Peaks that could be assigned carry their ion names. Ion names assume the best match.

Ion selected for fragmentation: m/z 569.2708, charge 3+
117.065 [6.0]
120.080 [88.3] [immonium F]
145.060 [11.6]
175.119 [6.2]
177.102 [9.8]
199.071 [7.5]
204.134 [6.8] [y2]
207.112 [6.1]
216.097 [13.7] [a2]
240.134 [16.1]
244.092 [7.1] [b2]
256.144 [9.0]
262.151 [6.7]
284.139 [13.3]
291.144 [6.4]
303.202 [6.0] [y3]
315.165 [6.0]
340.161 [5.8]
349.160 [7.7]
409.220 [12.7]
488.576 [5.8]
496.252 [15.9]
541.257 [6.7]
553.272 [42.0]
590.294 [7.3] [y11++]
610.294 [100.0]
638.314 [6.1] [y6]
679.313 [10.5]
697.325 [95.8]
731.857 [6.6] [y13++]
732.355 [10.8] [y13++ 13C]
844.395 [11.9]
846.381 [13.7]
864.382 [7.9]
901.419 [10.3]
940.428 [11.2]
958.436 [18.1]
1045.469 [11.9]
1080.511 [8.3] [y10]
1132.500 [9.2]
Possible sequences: {"NEPWVFSHAGYDVGK": 0.90}
PTMs: none; Formula: C79H108N20O23; Error: +0.6 ppm; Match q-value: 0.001; Specificity: one end was not made by the enzyme

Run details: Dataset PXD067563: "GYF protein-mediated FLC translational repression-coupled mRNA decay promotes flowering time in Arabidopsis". The sample was prepared from Arabidopsis thaliana. Recorded for this sample: material: seedlings; time: 1 week old; genotype: wild type; treatment: GFP-Trap pull-down; extract: GFP-Trap immunoprecipitate, on-bead digest. The proteins were cleaved with trypsin. Peptides were fragmented with HCD and the spectra were recorded on Orbitrap Eclipse.